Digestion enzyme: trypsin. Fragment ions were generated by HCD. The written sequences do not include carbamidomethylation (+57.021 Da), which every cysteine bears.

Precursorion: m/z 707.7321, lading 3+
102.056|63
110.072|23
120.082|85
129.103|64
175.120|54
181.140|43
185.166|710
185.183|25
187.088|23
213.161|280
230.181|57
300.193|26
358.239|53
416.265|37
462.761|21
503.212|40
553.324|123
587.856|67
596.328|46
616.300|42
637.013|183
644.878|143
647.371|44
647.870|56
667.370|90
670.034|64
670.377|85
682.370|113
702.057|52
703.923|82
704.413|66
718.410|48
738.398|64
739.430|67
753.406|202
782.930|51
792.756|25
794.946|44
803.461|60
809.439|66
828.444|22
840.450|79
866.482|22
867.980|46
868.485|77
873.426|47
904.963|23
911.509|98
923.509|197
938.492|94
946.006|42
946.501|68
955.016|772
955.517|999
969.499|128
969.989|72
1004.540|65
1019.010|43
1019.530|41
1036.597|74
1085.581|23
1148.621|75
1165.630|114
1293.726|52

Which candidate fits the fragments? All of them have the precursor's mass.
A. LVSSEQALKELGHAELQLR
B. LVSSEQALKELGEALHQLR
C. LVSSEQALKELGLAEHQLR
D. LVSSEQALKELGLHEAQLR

It is C, LVSSEQALKELGLAEHQLR.

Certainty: very strong
Labelled peaks:
102.056	imm E
110.072	imm H
175.120	y1
185.166	a2
213.161	b2
300.193	b3
416.265	y3
553.324	y4
637.013	y17³⁺
647.371	y11²⁺
647.870	y11²⁺+i
670.034	y18³⁺
682.370	y5
702.057	parent-NH3³⁺
703.923	y12²⁺
739.430	y13²⁺
753.406	y6
794.946	y14-NH3²⁺
803.461	y14²⁺
828.444	b8
866.482	y7
867.980	y15²⁺
868.485	y15²⁺+i
911.509	y16²⁺
923.509	y8
946.006	y17-H2O²⁺
946.501	y17-NH3²⁺
955.016	y17²⁺
955.517	y17²⁺+i
1004.540	y18²⁺
1036.597	y9
1085.581	b10
1148.621	y10-NH3
1165.630	y10
1293.726	y11